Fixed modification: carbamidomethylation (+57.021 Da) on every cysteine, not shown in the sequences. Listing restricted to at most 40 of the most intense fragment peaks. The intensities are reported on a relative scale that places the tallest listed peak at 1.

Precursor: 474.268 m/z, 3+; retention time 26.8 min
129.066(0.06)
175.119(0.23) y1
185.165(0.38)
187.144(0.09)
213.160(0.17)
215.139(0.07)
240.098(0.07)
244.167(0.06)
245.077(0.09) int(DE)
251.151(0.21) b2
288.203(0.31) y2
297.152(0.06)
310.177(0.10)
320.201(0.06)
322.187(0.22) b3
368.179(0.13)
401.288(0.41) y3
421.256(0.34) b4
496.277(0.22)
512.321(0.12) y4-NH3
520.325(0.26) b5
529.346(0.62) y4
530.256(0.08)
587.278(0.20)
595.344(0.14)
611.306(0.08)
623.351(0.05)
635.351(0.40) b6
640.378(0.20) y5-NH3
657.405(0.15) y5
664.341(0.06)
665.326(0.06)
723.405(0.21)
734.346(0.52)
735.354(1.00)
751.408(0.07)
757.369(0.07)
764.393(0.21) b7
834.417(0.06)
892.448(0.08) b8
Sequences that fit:
  LHAVVDEQQILR, 99%
PTMs: none; Chemical formula: C62H105N19O19; Theoretical neutral mass: 1419.7834 Da; Share of listed intensity explained: 48%; Cleavages seen: 10 of 11; From protein: Glucose-6-phosphate 1-dehydrogenase (zwf2, A0A0D8FTF9); Organism: Ferrimicrobium acidiphilum; Precursor neutral mass: 1419.782 Da; Order not fixed by the main ion series: L1-H2

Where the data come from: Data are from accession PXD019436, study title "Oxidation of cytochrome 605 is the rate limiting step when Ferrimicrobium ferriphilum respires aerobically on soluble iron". The sample was sourced from Ferrimicrobium acidiphilum DSM 19497. Conditions of this sample: strain: DSM 19497; material: cells. Protease: trypsin. Spectra were recorded on Orbitrap Fusion using HCD fragmentation.